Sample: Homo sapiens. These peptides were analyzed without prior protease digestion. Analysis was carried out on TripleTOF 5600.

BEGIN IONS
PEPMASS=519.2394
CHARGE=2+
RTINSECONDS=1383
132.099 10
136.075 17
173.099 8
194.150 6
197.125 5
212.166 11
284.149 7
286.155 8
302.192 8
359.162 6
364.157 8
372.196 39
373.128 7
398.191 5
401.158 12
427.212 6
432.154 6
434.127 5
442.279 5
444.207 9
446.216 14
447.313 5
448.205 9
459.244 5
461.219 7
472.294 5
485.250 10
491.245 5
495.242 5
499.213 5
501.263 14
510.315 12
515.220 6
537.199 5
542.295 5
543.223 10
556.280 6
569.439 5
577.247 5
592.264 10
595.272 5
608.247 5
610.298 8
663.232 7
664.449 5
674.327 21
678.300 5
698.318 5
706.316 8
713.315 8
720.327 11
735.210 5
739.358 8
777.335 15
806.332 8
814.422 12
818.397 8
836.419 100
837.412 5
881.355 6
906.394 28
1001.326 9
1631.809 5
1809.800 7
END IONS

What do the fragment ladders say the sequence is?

The neutral mass of the precursor (m/z 519.2394, 2+) is 1036.464 Da.

y series, reading in from the C-terminus, initial value water plus a proton (19.018):
y1 132.099: +113.081 = L/I
y? 446.216: +314.117 = an unassigned stretch
y? 577.247: +131.031 = M
Step from the final y ion to the whole peptide (MH+): 460.22 = an unassigned stretch

b ions: N-terminus first, starting mass one proton (1.007):
b? 364.157: +363.150 = an unassigned stretch
b? 461.219: +97.062 = P
b? 592.264: +131.045 = M
b? 720.327: +128.063 = Q
b? 777.335: +57.008 = G
b? 906.394: +129.059 = E
What is left from the last b ion to MH+ less water: 113.07 = L/I

Partial sequence: [363.150 Da]PMQGEL. Leu and Ile weigh the same, so both are written L.

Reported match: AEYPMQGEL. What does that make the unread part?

363.150 Da is AEY, whose residues add up to 363.143.
Whole peptide: calculated 1036.454 Da, measured 1036.464.

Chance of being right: 0.99
Ion assignments:
mz,ion
132.10,y1
136.08,Imm-Y
173.10,a2
364.16,b3
446.22,y4
461.22,b4
577.25,y5
592.26,b5
674.33,y6
720.33,b6
777.34,b7
837.41,y7
906.39,b8